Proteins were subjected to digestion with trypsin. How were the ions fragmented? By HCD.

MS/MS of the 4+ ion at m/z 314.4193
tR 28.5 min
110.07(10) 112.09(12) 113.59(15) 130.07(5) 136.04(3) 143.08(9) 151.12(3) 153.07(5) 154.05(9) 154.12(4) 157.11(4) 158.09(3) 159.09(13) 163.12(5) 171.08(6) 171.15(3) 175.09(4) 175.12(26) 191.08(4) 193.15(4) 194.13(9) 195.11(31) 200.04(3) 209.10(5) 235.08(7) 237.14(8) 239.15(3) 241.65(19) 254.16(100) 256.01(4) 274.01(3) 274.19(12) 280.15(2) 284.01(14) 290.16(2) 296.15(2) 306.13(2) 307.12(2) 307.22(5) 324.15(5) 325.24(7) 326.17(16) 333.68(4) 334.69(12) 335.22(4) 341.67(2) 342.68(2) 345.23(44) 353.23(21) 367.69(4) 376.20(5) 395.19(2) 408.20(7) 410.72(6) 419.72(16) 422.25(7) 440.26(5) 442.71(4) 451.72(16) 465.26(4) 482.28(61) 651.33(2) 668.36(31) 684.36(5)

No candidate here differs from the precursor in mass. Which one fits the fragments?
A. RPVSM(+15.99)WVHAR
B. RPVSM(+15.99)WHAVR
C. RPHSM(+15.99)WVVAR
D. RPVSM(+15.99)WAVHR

B, sequence RPVSM(+15.99)WHAVR. The counts of b and y ions that match are 10 for A, 12 for B, 4 for C and 10 for D.

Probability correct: 0.99
Fragment assignments:
* 110.07 = immonium H
* 112.09 = immonium R-17
* 157.11 = y(1)-18
* 158.09 = y(1)-17
* 159.09 = immonium W
* 175.12 = y(1)
* 209.10 = int. HA
* 235.08 = int. SM(+15.99)
* 237.14 = b(2)-17
* 241.65 = y(4)^2+
* 254.16 = b(2)
* 274.19 = y(2)
* 296.15 = int. WH-28
* 324.15 = int. WH
* 325.24 = a(3)
* 326.17 = y(5)-17^2+
* 334.69 = y(5)^2+
* 335.22 = b(3)-18
* 345.23 = y(3)
* 353.23 = b(3)
* 376.20 = y(6)-64^2+
* 395.19 = int. WHA
* 408.20 = y(6)^2+
* 419.72 = y(7)-64^2+
* 422.25 = b(4)-18
* 440.26 = b(4)
* 442.71 = y(7)-18^2+
* 451.72 = y(7)^2+
* 465.26 = y(4)-17
* 482.28 = y(4)
* 651.33 = y(5)-17
* 668.36 = y(5)